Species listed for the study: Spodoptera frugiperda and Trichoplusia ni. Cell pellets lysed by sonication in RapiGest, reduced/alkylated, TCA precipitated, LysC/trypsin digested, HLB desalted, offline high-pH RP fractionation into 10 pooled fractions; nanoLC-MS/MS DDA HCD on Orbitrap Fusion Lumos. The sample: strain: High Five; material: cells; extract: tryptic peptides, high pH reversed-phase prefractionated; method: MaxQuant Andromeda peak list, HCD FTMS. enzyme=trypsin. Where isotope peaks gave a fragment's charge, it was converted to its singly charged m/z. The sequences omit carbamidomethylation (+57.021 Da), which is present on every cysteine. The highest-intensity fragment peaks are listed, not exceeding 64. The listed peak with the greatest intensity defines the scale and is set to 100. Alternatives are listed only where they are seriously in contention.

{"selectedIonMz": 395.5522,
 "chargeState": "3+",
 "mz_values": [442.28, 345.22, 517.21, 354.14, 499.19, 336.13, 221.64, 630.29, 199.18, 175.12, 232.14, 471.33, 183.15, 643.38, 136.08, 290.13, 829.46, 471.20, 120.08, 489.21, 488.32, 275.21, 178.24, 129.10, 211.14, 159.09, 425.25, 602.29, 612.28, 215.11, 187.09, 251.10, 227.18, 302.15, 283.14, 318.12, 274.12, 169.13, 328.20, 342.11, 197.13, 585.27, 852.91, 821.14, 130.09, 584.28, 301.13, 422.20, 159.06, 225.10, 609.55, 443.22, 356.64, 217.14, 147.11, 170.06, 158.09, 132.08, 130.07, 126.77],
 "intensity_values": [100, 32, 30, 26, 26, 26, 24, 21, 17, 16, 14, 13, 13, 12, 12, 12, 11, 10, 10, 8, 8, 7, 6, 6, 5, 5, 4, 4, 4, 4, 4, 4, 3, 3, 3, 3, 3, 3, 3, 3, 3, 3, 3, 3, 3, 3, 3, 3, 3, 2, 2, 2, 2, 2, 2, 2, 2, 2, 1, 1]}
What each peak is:
136.08: imm(Y)
158.09: y1-NH3
175.12: y1
183.15: int. LP-CO
199.18: int. LL-CO
211.14: int. LP
215.11: y2-NH3
221.64: y4^2+
225.10: int. SH
227.18: int. LL
232.14: y2
301.13: int. HY
328.20: y3-NH3
336.13: b3-H2O
345.22: y3
354.14: b3
425.25: y4-NH3
442.28: y4
489.21: a4
499.19: b4-H2O
517.21: b4
602.29: a5
612.28: b5-H2O
630.29: b5
Putative peptide: ESHYLLPLGR
Reliability: 0.99
Mods: none
Formula: C54H85N15O15
Calculated mass: 1183.6350 Da
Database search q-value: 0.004
Measured neutral mass: 1183.635 Da
Cleavage: one end was not made by the enzyme
Order taken from the database: E1-H3